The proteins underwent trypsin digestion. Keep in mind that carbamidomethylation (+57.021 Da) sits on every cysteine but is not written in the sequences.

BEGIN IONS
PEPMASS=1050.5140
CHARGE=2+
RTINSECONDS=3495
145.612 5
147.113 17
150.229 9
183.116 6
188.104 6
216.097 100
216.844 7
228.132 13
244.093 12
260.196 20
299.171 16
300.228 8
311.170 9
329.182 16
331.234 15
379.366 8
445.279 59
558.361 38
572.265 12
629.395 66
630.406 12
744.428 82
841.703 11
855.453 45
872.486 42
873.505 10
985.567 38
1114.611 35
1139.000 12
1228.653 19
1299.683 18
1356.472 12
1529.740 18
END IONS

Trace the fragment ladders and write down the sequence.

At charge 2+, a precursor m/z of 1050.5140 gives a neutral mass of 2099.013 Da.

y ladder (C-terminus first), start = water + proton (19.018):
y1 147.113: +128.095 = K
y2 260.196: +113.083 = L/I
y3 331.234: +71.038 = A
y4 445.279: +114.045 = N
y5 558.361: +113.082 = L/I
y6 629.395: +71.034 = A
y7 744.428: +115.033 = possibly D
y8 872.486: +128.058 = Q
y9 985.567: +113.081 = L/I
y10 1114.611: +129.044 = E
y11 1228.653: +114.042 = N
y12 1299.683: +71.030 = A
Gap between the last y ion and the whole peptide (MH+): 800.34 = an unread stretch

b series, read from the N-terminus, starting from a proton (1.007):
b2 216.097: +215.090 = a gap that fits N + T, or Q + S (order open)
b3 329.182: +113.085 = L/I
b5 572.265: +243.083 = a gap that fits D + Q, or E + N, or G + W (order open)

Across the two ladders, b 572.265 to the complement of y 1299.683: 229.08 = a gap that fits D + N (order open)

From these steps alone: {215.090}L{243.083}{229.08}ANELQ{115.033}ALNALK. Leu and Ile weigh the same, so both are written L.

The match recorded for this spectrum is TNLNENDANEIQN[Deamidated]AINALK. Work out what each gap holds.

The gap of 215.090 is TN, calculated 215.091.
The gap of 243.083 is NE, calculated 243.086.
The gap of 229.08 is ND, calculated 229.070.
The gap of 115.033 is N[Deamidated], calculated 115.027.
Calculated mass 2099.013 Da; observed 2099.013 Da.

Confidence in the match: near certain, 99%
Annotation: [(147.113, "y1"), (188.104, "a2"), (216.097, "b2"), (228.132, "int(NL)"), (244.093, "int(NE)"), (260.196, "y2"), (299.171, "int(AIN)"), (311.170, "b3-H2O"), (329.182, "b3"), (331.234, "y3"), (445.279, "y4"), (558.361, "y5"), (572.265, "b5"), (629.395, "y6"), (744.428, "y7"), (855.453, "y8-NH3"), (872.486, "y8"), (985.567, "y9"), (1114.611, "y10"), (1228.653, "y11"), (1299.683, "y12")]